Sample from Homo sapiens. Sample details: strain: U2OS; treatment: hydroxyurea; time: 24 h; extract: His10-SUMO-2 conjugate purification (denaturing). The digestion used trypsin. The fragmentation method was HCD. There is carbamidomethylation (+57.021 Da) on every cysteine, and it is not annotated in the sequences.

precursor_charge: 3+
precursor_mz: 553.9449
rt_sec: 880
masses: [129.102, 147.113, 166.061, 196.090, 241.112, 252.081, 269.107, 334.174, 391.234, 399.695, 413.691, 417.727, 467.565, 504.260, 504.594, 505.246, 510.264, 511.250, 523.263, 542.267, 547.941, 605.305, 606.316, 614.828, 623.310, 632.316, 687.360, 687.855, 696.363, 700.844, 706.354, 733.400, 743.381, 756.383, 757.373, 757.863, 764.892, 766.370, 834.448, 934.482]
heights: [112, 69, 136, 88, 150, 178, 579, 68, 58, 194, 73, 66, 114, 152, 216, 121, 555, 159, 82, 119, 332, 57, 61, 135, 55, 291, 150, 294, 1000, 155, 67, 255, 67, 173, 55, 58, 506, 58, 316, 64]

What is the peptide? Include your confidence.
MHYRTHTGERPFK - 0.99

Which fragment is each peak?
129.102: y1-H2O
147.113: y1
241.112: a2
269.107: b2
391.234: y3
413.691: b6^2+
417.727: y7^2+
510.264: y12^3+
547.941: prec-H2O^3+
606.316: y10-NH3^2+
614.828: y10^2+
687.360: y11-H2O^2+
687.855: y11-NH3^2+
696.363: y11^2+
733.400: y6
756.383: y12-NH3^2+
764.892: y12^2+
834.448: y7